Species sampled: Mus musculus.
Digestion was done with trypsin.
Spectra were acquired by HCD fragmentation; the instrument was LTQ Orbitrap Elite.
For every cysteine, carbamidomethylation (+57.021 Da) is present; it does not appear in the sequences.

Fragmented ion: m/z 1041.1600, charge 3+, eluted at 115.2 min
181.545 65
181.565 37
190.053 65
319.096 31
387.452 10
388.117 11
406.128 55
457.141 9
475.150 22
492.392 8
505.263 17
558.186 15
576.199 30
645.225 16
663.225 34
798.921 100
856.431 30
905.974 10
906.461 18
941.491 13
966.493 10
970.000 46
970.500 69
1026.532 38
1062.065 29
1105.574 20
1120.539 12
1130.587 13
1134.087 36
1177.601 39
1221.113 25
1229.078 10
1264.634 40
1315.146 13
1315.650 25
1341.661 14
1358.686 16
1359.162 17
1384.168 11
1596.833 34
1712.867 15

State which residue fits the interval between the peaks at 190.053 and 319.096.
Taking the difference yields 129.043, in agreement with glutamate (E), residue mass 129.043.

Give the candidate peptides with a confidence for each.
[Acetyl]-M[Oxidation]ESSTSSSGSALGAVDPQLQHFIEVETQK
Chance of being right: 99%

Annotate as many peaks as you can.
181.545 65 ?
181.565 37 ?
190.053 65 b1
319.096 31 b2
387.452 10 ?
388.117 11 b3-H2O
406.128 55 b3
457.141 9 ?
475.150 22 b4-H2O
492.392 8 ?
505.263 17 y4
558.186 15 ?
576.199 30 b5-H2O
645.225 16 ?
663.225 34 b6-H2O
798.921 100 y13 2+
856.431 30 y14 2+
905.974 10 y15 2+
906.461 18 ?
941.491 13 y16 2+
966.493 10 ?
970.000 46 y17 2+
970.500 69 y17 2+ isotope
1026.532 38 y18 2+
1062.065 29 y19 2+
1105.574 20 y20 2+
1120.539 12 ?
1130.587 13 y9
1134.087 36 y21 2+
1177.601 39 y22 2+
1221.113 25 y23 2+
1229.078 10 ?
1264.634 40 y24 2+
1315.146 13 y25 2+
1315.650 25 y25 2+ isotope
1341.661 14 ?
1358.686 16 y26 2+
1359.162 17 ?
1384.168 11 ?
1596.833 34 y13
1712.867 15 ?

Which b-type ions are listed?
b1, b2 and b3.

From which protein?
Mitochondrial import inner membrane translocase subunit Tim8 A (Timm8a1, Q9WVA2), residues 1 to 29.

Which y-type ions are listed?
y4, y9, y13, y14, y15, y16, y17, y18, y19, y20, y21, y22, y23, y24, y25 and y26.